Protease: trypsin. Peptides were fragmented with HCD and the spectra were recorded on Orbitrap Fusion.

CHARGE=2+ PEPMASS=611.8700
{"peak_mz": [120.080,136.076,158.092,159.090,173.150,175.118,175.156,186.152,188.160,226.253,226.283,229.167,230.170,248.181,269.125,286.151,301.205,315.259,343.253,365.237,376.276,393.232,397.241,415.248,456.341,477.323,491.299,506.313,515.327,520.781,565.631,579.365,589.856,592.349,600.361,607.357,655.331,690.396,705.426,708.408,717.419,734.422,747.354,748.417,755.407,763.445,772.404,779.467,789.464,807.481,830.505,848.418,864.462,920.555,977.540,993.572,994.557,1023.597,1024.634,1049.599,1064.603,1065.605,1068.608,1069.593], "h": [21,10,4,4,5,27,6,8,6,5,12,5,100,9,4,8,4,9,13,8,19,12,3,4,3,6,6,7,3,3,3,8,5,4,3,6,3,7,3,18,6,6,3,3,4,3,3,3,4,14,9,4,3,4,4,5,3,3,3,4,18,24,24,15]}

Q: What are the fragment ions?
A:
230.17 → intact tag
175.12 → y1
708.41 → b4
807.48 → b5
393.23 → b1
136.08 → Y immonium
830.51 → y7
286.15 → y2-NH3
579.37 → a3
365.24 → a1
690.40 → b4-H2O
506.31 → b2
717.42 → y6
607.36 → b3
789.46 → b5-H2O
920.56 → b6
158.09 → y1-NH3
515.33 → y4

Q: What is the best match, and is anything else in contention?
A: {"[TMT6plex]-YITTVIQR": "very strong"}

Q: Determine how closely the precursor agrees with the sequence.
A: Expected m/z 611.8715; deviation -2.4 ppm.

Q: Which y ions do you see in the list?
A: y1, y4, y6 and y7.

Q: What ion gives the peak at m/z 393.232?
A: m/z 393.232: b1, the first residue (Y), charge 1+.